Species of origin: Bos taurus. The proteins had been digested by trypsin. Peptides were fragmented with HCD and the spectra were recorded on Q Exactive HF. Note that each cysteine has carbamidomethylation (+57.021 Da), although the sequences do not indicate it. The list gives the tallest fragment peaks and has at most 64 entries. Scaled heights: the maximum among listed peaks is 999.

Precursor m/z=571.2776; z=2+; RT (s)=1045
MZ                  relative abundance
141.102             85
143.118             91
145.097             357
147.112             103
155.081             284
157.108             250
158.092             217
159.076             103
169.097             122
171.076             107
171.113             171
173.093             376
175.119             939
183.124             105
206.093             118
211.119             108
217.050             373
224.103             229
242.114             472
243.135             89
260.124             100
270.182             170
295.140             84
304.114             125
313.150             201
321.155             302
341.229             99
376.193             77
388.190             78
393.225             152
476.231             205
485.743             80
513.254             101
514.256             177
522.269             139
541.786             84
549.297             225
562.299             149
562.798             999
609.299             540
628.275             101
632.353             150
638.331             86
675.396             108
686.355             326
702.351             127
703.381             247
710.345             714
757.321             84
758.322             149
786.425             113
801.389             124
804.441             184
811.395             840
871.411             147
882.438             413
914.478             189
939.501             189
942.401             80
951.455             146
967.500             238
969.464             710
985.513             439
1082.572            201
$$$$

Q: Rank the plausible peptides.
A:
  ATSATTSEFAR - 99%

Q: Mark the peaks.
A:
- y1, 175.119
- y3, 393.225
- y4, 522.269
- y5, 609.299
- y6, 710.345
- y7, 811.395
- y8, 882.438
- y9, 969.464
- b2, 173.093
- b3, 260.124
- y1-H2O, 157.108
- y1-NH3, 158.092
- y9-H2O, 951.455
- y9-H2O 2+, 476.231
- b2-H2O, 155.081
- b3-H2O, 242.114
- b4-H2O, 313.150
- a2, 145.097
- internal SA, 159.076

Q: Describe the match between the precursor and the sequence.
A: Calc. m/z 571.2778, error -0.4 ppm.

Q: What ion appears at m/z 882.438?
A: Identity of m/z 882.438: y8 - the last 8 residues (ATTSEFAR), charge 1+.

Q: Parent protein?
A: Peroxisomal multifunctional enzyme type 2 (HSD17B4, A0AAA9TEQ9), residues 316 to 326 (not unique: other genes encoding it, 1).